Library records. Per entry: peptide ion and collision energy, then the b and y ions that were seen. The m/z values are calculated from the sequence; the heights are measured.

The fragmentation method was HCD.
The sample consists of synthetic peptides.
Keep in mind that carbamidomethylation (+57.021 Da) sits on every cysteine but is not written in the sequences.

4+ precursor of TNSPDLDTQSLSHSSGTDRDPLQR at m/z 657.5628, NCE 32
{175.119, 12} "y1"
{216.098, 100} "b2"
{257.161, 1} "y4^2"
{303.130, 29} "b3"
{303.178, 1} "y2"
{353.184, 1} "y9^3"
{392.725, 12} "y6^2"
{400.183, 1} "b4"
{456.892, 6} "y12^3"
{485.903, 5} "y13^3"
{513.314, 85} "y4"
{523.597, 3} "y14^3"
{552.608, 7} "y15^3"
{572.789, 11} "y10^2"
{595.294, 7} "y16^3"
{616.305, 25} "y11^2"
{628.294, 6} "b6"
{628.977, 19} "y17^3"
{667.319, 29} "y18^3"
{684.834, 23} "y12^2"
{705.014, 33} "y19^3"
{728.350, 50} "y13^2"
{743.356, 34} "y20^3"
{775.707, 76} "y21^3"
{784.442, 5} "y6"
{784.892, 19} "y14^2"
{804.718, 26} "y22^3"
{828.408, 53} "y15^2"
{844.368, 1} "b8"
{892.438, 24} "y16^2"
{942.962, 35} "y17^2"
{1000.475, 35} "y18^2"
{1057.017, 16} "y19^2"
{1057.538, 18} "y9"
{1114.531, 17} "y20^2"
{1163.057, 2} "y21^2"

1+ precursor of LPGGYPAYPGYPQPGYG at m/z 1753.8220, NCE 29
{393.177, 31} "y4"
{618.288, 38} "y6"
{656.340, 8} "b7"
{819.404, 30} "b8"
{935.426, 100} "y9"
{1098.489, 17} "y10"
{1136.541, 47} "b11"
{1361.652, 20} "b13"

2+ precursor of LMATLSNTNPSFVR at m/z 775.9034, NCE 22
{175.119, 15} "y1"
{245.132, 23} "b2"
{274.187, 10} "y2"
{316.169, 16} "b3"
{417.217, 24} "b4"
{508.288, 4} "y4"
{530.301, 23} "b5"
{567.799, 6} "y10^2"
{605.341, 48} "y5"
{617.333, 60} "b6"
{618.323, 6} "y11^2"
{653.841, 26} "y12^2"
{719.383, 32} "y6"
{820.431, 21} "y7"
{832.423, 4} "b8"
{934.474, 32} "y8"
{946.466, 12} "b9"
{1021.506, 100} "y9"
{1134.590, 29} "y10"
{1235.638, 20} "y11"
{1306.675, 21} "y12"

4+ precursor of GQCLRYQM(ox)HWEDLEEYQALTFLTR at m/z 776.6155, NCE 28
{175.119, 5} "y1"
{186.087, 2} "b2"
{276.167, 12} "y2"
{319.187, 4} "y5^2"
{375.729, 3} "y6^2"
{389.251, 15} "y3"
{475.277, 2} "y8^2"
{536.319, 36} "y4"
{556.809, 1} "y9^2"
{621.603, 3} "b14^3"
{637.367, 72} "y5"
{664.617, 5} "b15^3"
{688.803, 3} "b10^2"
{718.972, 1} "b16^3"
{742.393, 1} "y12^2"
{750.451, 45} "y6"
{753.324, 4} "b11^2"
{761.658, 2} "b17^3"
{785.337, 7} "b18^3"
{810.838, 13} "b12^2"
{821.488, 54} "y7"
{856.714, 4} "b20^3"
{867.380, 20} "b13^2"
{931.901, 38} "b14^2"
{949.547, 16} "y8"
{996.422, 100} "b15^2"
{1077.954, 21} "b16^2"
{1112.610, 2} "y9"
{1141.983, 9} "b17^2"
{1163.544, 2} "y18^2"
{1177.502, 14} "b18^2"
{1190.519, 2} "b9"

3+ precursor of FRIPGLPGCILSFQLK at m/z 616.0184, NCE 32
{147.113, 35} "y1"
{260.197, 24} "y2"
{268.166, 6} "y4^2"
{388.255, 10} "y3"
{417.261, 6} "b3"
{499.766, 12} "b9^2"
{504.781, 5} "y8^2"
{535.324, 13} "y4"
{571.335, 31} "b5"
{581.818, 32} "y10^2"
{622.356, 52} "y5"
{684.419, 100} "b6"
{715.397, 6} "y13^2"
{735.440, 50} "y6"
{781.472, 5} "b7"
{793.929, 9} "b14^2"
{838.493, 17} "b8"
{848.524, 18} "y7"
{998.524, 17} "b9"
{1008.555, 12} "y8"
{1065.576, 17} "y9"
{1162.629, 7} "y10"

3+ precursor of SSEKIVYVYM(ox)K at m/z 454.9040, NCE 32
{147.113, 19} "y1"
{175.071, 16} "b2"
{229.109, 2} "y3^2"
{278.644, 3} "y4^2"
{294.148, 54} "y2"
{304.114, 7} "b3"
{360.175, 2} "y5^2"
{404.216, 1} "b7^2"
{432.209, 27} "b4"
{457.212, 100} "y3"
{530.299, 6} "y8^2"
{535.282, 2} "b9^2"
{545.293, 75} "b5"
{556.280, 49} "y4"
{638.336, 4} "y10^2"
{644.361, 49} "b6"
{719.343, 31} "y5"
{807.425, 14} "b7"
{818.412, 11} "y6"
{931.496, 5} "y7"

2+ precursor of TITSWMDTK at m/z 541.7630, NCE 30
{147.113, 3} "y1"
{215.139, 28} "b2"
{248.160, 14} "y2"
{316.187, 3} "b3"
{363.187, 8} "y3"
{434.697, 1} "y7^2"
{494.228, 9} "y4"
{680.307, 11} "y5"
{767.339, 17} "y6"
{868.387, 100} "y7"
{981.471, 1} "y8"

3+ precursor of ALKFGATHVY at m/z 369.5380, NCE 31
{182.081, 61} "y1"
{185.128, 20} "b2"
{281.150, 40} "y2"
{295.650, 2} "y5^2"
{313.223, 2} "b3"
{397.695, 1} "y7^2"
{418.208, 60} "y3"
{460.292, 6} "b4"
{461.743, 57} "y8^2"
{517.313, 16} "b5"
{518.285, 9} "y9^2"
{519.256, 31} "y4"
{588.350, 4} "b6"
{590.293, 10} "y5"
{647.315, 57} "y6"
{689.398, 11} "b7"
{794.383, 100} "y7"
{826.457, 2} "b8"
{922.478, 6} "y8"

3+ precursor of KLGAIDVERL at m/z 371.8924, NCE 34
{132.102, 11} "y1"
{209.126, 1} "y3^2"
{242.186, 5} "b2"
{258.661, 7} "y4^2"
{288.203, 28} "y2"
{299.208, 6} "b3"
{299.682, 1} "b6^2"
{316.174, 1} "y5^2"
{370.245, 72} "b4"
{417.246, 100} "y3"
{483.329, 16} "b5"
{491.788, 1} "b9^2"
{516.314, 54} "y4"
{598.356, 21} "b6"
{631.341, 48} "y5"
{697.424, 1} "b7"
{744.425, 1} "y6"

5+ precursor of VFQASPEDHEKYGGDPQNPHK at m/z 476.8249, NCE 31
{147.113, 14} "y1"
{191.116, 3} "y3^2"
{208.447, 1} "y5^3"
{247.144, 21} "b2"
{284.172, 20} "y2"
{360.693, 100} "y6^2"
{375.203, 13} "b3"
{381.224, 33} "y3"
{418.206, 2} "y7^2"
{446.240, 5} "b4"
{446.717, 1} "y8^2"
{475.228, 7} "y9^2"
{495.267, 13} "y4"
{502.908, 5} "y13^3"
{541.250, 6} "y14^3"
{556.760, 6} "y10^2"
{570.751, 2} "b10^2"
{584.264, 6} "y15^3"
{616.615, 58} "y16^3"
{620.807, 4} "y11^2"
{623.326, 9} "y5"
{645.626, 13} "y17^3"
{669.305, 5} "y18^3"
{685.328, 7} "y12^2"
{720.379, 53} "y6"
{753.858, 7} "y13^2"
{811.371, 9} "y14^2"
{835.406, 2} "y7"
{875.893, 7} "y15^2"
{892.427, 2} "y8"
{924.419, 9} "y16^2"
{949.449, 9} "y9"
{1112.512, 6} "y10"
{1240.607, 2} "y11"

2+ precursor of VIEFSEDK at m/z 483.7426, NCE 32
{147.113, 7} "y1"
{213.160, 27} "b2"
{262.140, 27} "y2"
{313.145, 1} "y5^2"
{342.202, 3} "b3"
{391.182, 8} "y3"
{434.208, 1} "y7^2"
{478.214, 29} "y4"
{625.283, 38} "y5"
{754.325, 100} "y6"
{867.409, 24} "y7"

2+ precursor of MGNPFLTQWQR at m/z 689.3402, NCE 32
{175.119, 18} "y1"
{189.069, 23} "b2"
{303.112, 37} "b3"
{303.178, 13} "y2"
{359.685, 1} "y5^2"
{400.165, 5} "b4"
{489.257, 26} "y3"
{489.761, 1} "y7^2"
{538.288, 63} "y8^2"
{547.233, 4} "b5"
{595.309, 2} "y9^2"
{617.315, 29} "y4"
{660.317, 3} "b6"
{718.363, 100} "y5"
{761.365, 1} "b7"
{831.447, 84} "y6"
{889.424, 1} "b8"
{978.516, 42} "y7"
{1075.568, 92} "y8"
{1189.611, 3} "y9"
{1246.633, 9} "y10"

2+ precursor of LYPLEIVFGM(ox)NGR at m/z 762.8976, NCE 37
{175.119, 10} "y1"
{232.140, 6} "y2"
{277.155, 26} "b2"
{346.183, 11} "y3"
{349.158, 2} "y6^2"
{374.207, 8} "b3"
{493.219, 4} "y4"
{550.240, 52} "y5"
{624.824, 2} "y11^2"
{697.309, 100} "y6"
{729.418, 2} "b6"
{796.377, 84} "y7"
{909.461, 54} "y8"
{1038.504, 62} "y9"
{1151.588, 21} "y10"
{1248.641, 19} "y11"